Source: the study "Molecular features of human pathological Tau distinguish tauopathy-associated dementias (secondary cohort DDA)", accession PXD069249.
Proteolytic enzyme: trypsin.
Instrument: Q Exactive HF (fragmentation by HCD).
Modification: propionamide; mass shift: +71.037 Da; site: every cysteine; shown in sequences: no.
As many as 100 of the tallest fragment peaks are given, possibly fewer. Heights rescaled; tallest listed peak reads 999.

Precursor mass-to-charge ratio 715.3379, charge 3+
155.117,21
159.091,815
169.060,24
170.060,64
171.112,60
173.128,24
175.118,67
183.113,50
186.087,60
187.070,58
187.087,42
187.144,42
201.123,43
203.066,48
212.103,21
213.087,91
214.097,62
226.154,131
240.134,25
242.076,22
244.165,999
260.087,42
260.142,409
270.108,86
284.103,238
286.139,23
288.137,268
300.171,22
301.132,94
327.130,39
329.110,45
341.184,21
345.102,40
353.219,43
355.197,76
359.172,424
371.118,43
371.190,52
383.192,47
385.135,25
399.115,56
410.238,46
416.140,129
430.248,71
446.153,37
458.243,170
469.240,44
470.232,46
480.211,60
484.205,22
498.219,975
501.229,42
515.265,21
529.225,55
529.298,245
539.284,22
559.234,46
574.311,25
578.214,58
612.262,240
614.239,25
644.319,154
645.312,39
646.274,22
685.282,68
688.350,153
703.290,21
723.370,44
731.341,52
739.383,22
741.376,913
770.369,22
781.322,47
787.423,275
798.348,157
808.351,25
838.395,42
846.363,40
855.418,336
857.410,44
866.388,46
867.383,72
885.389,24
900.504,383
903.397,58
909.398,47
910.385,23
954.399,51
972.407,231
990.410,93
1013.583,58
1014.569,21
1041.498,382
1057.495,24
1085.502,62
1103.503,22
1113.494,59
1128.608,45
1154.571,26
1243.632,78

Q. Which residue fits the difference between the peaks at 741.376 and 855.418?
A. Delta = 114.042; match: asparagine (N) (residue mass 114.043).

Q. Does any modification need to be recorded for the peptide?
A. No modifications to list.

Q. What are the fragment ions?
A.
y2	244.165
y5	529.298
y7	741.376
y7^2+	371.190
y8	855.418
y9	1041.498
y10	1154.571
b2	288.137
b3	359.172
b4	458.243
b5	515.265
b7	731.341
b8	846.363
b9	903.397
b10	990.410
b11	1103.503
y2-H2O	226.154
y3-H2O	341.184
y7-H2O	723.370
y8-NH3	838.395
b10-H2O	972.407
b11-H2O	1085.502
a2	260.142
a4	430.248
internal GE-H2O	169.060
internal AV	171.112
internal SI-CO	173.128
internal SI-H2O	183.113
internal GE	187.070
internal SI	201.123
internal SD	203.066
internal NP	212.103
internal PD	213.087
internal SDG-H2O	242.076
internal SDG	260.087
internal PDG	270.108
internal VGE	286.139
internal IW	300.171
internal NPD	327.130
internal PDGI	383.192
internal PDGID	498.219
immonium W	159.091

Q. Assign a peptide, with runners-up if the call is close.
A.
1. CIAVGESDGSIWNPDGIDPK, probability 0.99
Further peaks fit a co-eluting peptide: ANDDIIVNWVNR (2+), giving y1 175.118, b2 186.087, b4 416.140, b5 529.225, y4 574.311, y5 688.350, y6 787.423, y7 900.504, y8 1013.583, y9 1128.608